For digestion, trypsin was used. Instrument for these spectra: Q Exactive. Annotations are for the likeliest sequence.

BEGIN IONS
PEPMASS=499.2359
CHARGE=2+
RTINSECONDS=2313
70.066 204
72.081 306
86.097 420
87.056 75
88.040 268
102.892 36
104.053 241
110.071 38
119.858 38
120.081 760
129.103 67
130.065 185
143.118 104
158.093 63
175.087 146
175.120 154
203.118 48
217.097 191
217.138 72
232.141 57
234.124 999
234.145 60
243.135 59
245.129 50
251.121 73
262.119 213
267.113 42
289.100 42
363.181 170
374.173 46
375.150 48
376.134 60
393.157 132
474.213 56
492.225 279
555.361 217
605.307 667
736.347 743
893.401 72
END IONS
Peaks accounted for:
- 175.120: y1
- 232.141: y2
- 363.181: y3
- 492.225: y4
- 605.307: y5
- 736.347: y6
- 262.119: b2
- 393.157: b3
- 158.093: y1-NH3
- 474.213: y4-H2O
- 375.150: b3-H2O
- 376.134: b3-NH3
- 87.056: a1
- 234.124: a2
- 243.135: internal IE
- 374.173: internal MIE
- 86.097: L/I immonium
- 104.053: M immonium
- 120.081: F immonium
Leading candidate: NFMIEMGR
Estimated probability: 99%
Elemental formula: C42H68N12O12S2 | Theoretical neutral mass: 996.4521 Da | Error: +5.1 ppm | Bond coverage: 6 of 7 | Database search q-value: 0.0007 | Observed mass: 996.457 Da | Residues whose order the peaks leave open: N1-F2